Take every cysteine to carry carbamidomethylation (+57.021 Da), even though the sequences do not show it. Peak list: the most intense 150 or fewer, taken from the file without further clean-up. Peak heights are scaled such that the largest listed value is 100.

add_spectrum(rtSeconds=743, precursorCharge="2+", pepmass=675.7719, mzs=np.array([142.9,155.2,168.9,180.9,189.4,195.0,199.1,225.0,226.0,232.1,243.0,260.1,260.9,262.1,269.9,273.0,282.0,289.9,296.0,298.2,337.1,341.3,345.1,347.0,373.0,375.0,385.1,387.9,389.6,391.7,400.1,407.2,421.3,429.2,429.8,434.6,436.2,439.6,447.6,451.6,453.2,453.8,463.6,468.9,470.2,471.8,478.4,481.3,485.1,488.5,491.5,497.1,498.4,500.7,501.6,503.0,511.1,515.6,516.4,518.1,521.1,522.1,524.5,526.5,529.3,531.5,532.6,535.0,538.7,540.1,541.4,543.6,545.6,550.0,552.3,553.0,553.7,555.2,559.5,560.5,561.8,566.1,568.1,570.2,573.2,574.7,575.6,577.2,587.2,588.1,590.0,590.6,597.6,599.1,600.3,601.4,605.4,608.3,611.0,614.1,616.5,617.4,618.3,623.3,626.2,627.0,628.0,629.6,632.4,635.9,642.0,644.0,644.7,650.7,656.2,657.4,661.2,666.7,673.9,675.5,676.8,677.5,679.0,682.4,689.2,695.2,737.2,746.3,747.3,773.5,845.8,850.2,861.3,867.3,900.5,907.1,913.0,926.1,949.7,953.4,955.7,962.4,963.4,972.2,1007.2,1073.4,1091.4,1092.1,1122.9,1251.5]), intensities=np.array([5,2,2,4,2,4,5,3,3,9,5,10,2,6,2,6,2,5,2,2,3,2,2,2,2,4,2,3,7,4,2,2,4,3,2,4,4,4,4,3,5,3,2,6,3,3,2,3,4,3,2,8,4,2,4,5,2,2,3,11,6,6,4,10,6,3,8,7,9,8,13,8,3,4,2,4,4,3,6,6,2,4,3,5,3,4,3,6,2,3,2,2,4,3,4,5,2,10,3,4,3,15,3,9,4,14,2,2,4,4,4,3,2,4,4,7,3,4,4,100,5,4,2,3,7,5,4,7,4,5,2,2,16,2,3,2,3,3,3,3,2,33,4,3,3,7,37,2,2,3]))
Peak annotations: y10 = 1091.4 | y9 = 962.4 | y8 = 861.3 | y11-H2O 2+ = 617.4 | b2 = 260.1 | a2 = 232.1 | y7 = 746.3 | y6 = 689.2 | y10-H2O = 1073.4 | y5 = 529.3 | y9 M+1 = 963.4 | p-H2O 2+ = 666.7 | y7 M+1 = 747.3 | y11 = 1251.5 | y1 = 155.2 | b5-H2O = 587.2
Candidates, best first:
- VCETDGCSSEAK[+8.0142] (confidence 99%)
Modified residues: a heavy SILAC label on K12; Theoretical neutral mass: 1349.5319 Da; Precursor mass error: -1.9 ppm; Share of listed intensity explained: 21%; Bond coverage: 8 of 11; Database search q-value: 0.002

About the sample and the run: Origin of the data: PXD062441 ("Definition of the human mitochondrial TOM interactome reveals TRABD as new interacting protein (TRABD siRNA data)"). The sample under study is from Homo sapiens. The study maps the human mitochondrial TOM complex interactome and identifies TRABD as a new interactor. In this dataset, HEK293 cells were treated with TRABD siRNA or non-targeting siRNA, SILAC labelled, and lysates were mixed to measure the effect of TRABD knockdown on the cellular proteome, in four biological replicates with a label switch. Experimental condition: strain: HEK293 Flp-In T-REx; material: whole cell lysate; medium: SILAC DMEM high glucose with 10% dialyzed FBS; time: 72 h after siRNA transfection; silac mix: TRABD siRNA versus non-targeting siRNA. Cleavage enzyme: trypsin. Acquisition: HCD on Orbitrap Ascend. The fragment scans are low resolution (about ±0.5 m/z).